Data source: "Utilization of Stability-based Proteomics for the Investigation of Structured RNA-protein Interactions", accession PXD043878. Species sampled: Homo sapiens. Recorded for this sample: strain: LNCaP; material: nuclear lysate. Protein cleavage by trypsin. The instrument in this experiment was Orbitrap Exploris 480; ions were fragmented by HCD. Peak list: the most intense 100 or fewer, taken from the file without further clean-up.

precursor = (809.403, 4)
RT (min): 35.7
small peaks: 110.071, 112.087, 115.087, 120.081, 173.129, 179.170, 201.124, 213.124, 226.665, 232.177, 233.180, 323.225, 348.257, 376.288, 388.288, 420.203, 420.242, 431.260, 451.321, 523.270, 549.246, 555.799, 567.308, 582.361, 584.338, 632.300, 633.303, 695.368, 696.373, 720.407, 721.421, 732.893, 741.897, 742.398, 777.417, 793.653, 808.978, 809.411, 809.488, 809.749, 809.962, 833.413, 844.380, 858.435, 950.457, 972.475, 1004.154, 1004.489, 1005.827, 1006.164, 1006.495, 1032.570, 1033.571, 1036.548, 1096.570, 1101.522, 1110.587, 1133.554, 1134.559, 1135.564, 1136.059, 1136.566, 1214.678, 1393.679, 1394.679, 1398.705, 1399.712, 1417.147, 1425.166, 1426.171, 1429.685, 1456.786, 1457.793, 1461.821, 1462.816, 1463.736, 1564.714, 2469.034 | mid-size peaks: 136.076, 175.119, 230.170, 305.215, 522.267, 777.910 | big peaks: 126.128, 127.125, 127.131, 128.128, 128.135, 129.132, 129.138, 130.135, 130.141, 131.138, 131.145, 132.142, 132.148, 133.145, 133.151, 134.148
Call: (tmtpro)-DFQYNEEEM(ox)K(tmtpro)ADK(tmtpro)EEMNR
Estimated probability: 99%
Mods: a TMTpro tag on the N-terminus, oxidation on M9, a TMTpro tag on K10 and a TMTpro tag on K13
Theoretical neutral mass: 3233.5791 Da
Share of listed intensity explained: 82%
Bonds covered: 10 of 17
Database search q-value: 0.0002
Protein's organism: Homo sapiens
Precursor neutral mass: 3233.583 Da
Residues whose order the peaks leave open: E7-D12, K13-E14, M16-N17
Peak identities: 112.09 (immonium R-NH3), 120.08 (immonium F), 126.13 (tag reporter), 127.13 (tag reporter), 127.13 (tag reporter), 128.13 (tag reporter), 128.14 (tag reporter), 129.13 (tag reporter), 129.14 (tag reporter), 130.14 (tag reporter), 130.14 (tag reporter), 131.14 (tag reporter), 131.15 (tag reporter), 132.14 (tag reporter), 132.15 (tag reporter), 133.15 (tag reporter), 133.15 (tag reporter), 134.15 (tag reporter), 136.08 (immonium Y), 175.12 (y1), 305.22 (whole tag), 420.20 (y3), 420.24 (b1), 549.25 (y4), 555.80 (y6²⁺), 567.31 (b2), 695.37 (b3), 696.37 (b3+i), 858.44 (b4), 972.48 (b5), 1101.52 (b6), 1110.59 (y6)